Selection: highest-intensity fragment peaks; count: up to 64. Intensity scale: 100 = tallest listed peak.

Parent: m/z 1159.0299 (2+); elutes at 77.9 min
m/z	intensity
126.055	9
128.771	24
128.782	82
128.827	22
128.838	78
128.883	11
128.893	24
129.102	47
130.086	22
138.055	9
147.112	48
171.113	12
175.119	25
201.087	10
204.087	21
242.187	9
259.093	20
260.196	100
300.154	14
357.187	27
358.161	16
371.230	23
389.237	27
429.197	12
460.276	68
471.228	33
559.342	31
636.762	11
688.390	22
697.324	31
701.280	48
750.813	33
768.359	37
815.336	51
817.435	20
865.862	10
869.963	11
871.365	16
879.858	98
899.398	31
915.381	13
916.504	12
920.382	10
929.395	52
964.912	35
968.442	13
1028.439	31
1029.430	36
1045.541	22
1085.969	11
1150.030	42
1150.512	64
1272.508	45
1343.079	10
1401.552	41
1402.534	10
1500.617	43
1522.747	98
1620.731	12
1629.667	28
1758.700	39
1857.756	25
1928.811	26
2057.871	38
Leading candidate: RAENPEAMEEDEVEEVAEIK, 99%
Modified residues: none; Theoretical neutral mass: 2316.0427 Da; Mass error: +1.1 ppm; Share of listed intensity explained: 76%; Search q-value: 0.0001; Protein's organism: Marchantia polymorpha; Observed mass: 2316.045 Da; Order taken from the database: R1-E3, P5-E6, E10-D11
What each peak is:
| m/z | ion |
|---|---|
| 260.196 | y2 |
| 879.858 | b15++ |
| 460.276 | y4 |
| 1150.512 | prec-NH3++ |
| 929.395 | b16++ |
| 815.336 | b14++ |
| 147.112 | y1 |
| 701.280 | b12++ |
| 129.102 | y1-H2O |
| 1272.508 | b11 |
| 1500.617 | b13 |
| 1150.030 | prec-H2O++ |
| 1401.552 | b12 |
| 1758.700 | b15 |
| 2057.871 | b18 |
| 768.359 | b7 |
| 1029.430 | b18++ |
| 964.912 | b17++ |
| 471.228 | b4 |
| 750.813 | b13++ |
| 697.324 | b6 |
| 559.342 | y5 |
| 899.398 | b8 |
| 1028.439 | b9 |
| 1629.667 | b14 |
| 389.237 | y3 |
| 357.187 | b3 |
| 1928.811 | b17 |
| 1857.756 | b16 |
| 371.230 | y3-H2O |
| 130.086 | y1-NH3 |
| 1045.541 | y9 |
| 688.390 | y6 |
| 817.435 | y7 |
| 259.093 | EE internal |
| 358.161 | EVE internal |
| 300.154 | EVA internal |
| 916.504 | y8 |
| 171.113 | VA internal |
| 1620.731 | y14 |
| 429.197 | EEVA internal |
| 1085.969 | b19++ |
| 636.762 | b11++ |
| 201.087 | AE internal |
| 920.382 | b16-H2O++ |
| 242.187 | y2-H2O |

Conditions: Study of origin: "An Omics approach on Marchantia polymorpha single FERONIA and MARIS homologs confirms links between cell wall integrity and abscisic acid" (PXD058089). Sample organism: Marchantia polymorpha. Recorded for this sample: run type: fraction series; material: thallus with rhizoids; pooled conditions: Tak-1, Tak-2, Mpfer-1, Mpmri-1; extract: strong cation exchange fractionation; fraction: SCX fraction 7. The enzyme used for digestion was trypsin. These are HCD spectra acquired on Q Exactive Plus.